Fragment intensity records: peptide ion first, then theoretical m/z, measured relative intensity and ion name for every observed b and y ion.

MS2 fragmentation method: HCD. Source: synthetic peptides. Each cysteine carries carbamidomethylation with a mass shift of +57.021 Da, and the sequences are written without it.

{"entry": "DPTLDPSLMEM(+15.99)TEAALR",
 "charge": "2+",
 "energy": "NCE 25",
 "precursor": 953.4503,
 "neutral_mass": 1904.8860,
 "peakList": [[175.119, 5, "y1"], [213.087, 8, "b2"], [314.135, 31, "b3"], [359.240, 4, "y3"], [427.219, 22, "b4"], [542.246, 76, "b5"], [559.320, 3, "y5"], [660.367, 4, "y6"], [682.831, 37, "y12++"], [740.345, 7, "y13++"], [796.887, 5, "y14++"], [807.403, 4, "y7"], [839.415, 7, "b8"], [847.410, 6, "y15++"], [895.937, 6, "y16++"], [936.445, 9, "y8"], [970.455, 4, "b9"], [1067.486, 21, "y9"], [1180.570, 7, "y10"], [1267.602, 9, "y11"], [1364.655, 100, "y12"], [1479.682, 52, "y13"], [1592.766, 6, "y14"], [1693.813, 3, "y15"]]}

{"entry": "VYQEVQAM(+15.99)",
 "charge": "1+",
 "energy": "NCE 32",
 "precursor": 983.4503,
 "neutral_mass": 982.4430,
 "peakList": [[166.053, 24, "y1"], [237.090, 34, "y2"], [263.139, 29, "b2"], [365.149, 19, "y3"], [391.198, 56, "b3"], [464.217, 18, "y4"], [520.240, 100, "b4"], [619.309, 19, "b5"], [747.367, 15, "b6"]]}

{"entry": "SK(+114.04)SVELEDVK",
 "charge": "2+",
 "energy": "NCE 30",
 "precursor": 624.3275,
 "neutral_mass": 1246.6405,
 "peakList": [[147.113, 14, "y1"], [246.181, 29, "y2"], [330.177, 28, "b2"], [361.208, 11, "y3"], [417.209, 12, "b3"], [490.251, 10, "y4"], [516.278, 4, "b4"], [580.812, 11, "y9++"], [603.335, 13, "y5"], [645.320, 5, "b5"], [732.377, 20, "y6"], [758.404, 3, "b6"], [831.446, 20, "y7"], [887.447, 2, "b7"], [918.478, 100, "y8"], [1002.474, 7, "b8"], [1101.542, 2, "b9"]]}

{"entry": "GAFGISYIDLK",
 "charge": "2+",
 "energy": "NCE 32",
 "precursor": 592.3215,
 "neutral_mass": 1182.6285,
 "peakList": [[129.066, 5, "b2"], [147.113, 8, "y1"], [260.197, 28, "y2"], [276.134, 11, "b3"], [333.156, 29, "b4"], [375.224, 21, "y3"], [426.247, 3, "y7++"], [446.240, 3, "b5"], [488.308, 12, "y4"], [528.292, 4, "y9++"], [533.272, 1, "b6"], [651.371, 20, "y5"], [738.403, 100, "y6"], [851.487, 24, "y7"], [908.509, 70, "y8"], [1055.577, 10, "y9"]]}

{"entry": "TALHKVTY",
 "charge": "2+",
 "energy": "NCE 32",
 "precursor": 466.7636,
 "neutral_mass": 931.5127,
 "peakList": [[173.092, 100, "b2"], [182.081, 83, "y1"], [283.129, 59, "y2"], [286.176, 7, "b3"], [324.179, 57, "y5++"], [325.703, 9, "b6++"], [376.227, 11, "b7++"], [380.721, 57, "y6++"], [382.197, 2, "y3"], [416.240, 31, "y7++"], [423.235, 28, "b4"], [510.292, 54, "y4"], [551.330, 35, "b5"], [647.351, 80, "y5"], [650.398, 46, "b6"], [751.446, 11, "b7"], [760.435, 21, "y6"], [831.472, 4, "y7"]]}

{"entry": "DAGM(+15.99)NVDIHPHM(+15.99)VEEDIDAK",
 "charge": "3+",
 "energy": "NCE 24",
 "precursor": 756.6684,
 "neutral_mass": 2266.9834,
 "peakList": [[147.113, 12, "y1"], [187.071, 12, "b2"], [218.150, 35, "y2"], [244.093, 22, "b3"], [391.128, 16, "b4"], [446.261, 14, "y4"], [505.171, 14, "b5"], [601.772, 14, "y10++"], [650.298, 100, "y11++"], [718.827, 20, "y12++"], [775.369, 33, "y13++"], [789.837, 12, "b14++"], [832.883, 71, "y14++"], [882.417, 41, "y15++"], [911.872, 16, "b16++"], [939.439, 57, "y16++"], [969.409, 18, "b9"], [1012.956, 18, "y17++"], [1025.928, 18, "b18++"], [1041.467, 27, "y18++"], [1299.589, 18, "y11"]]}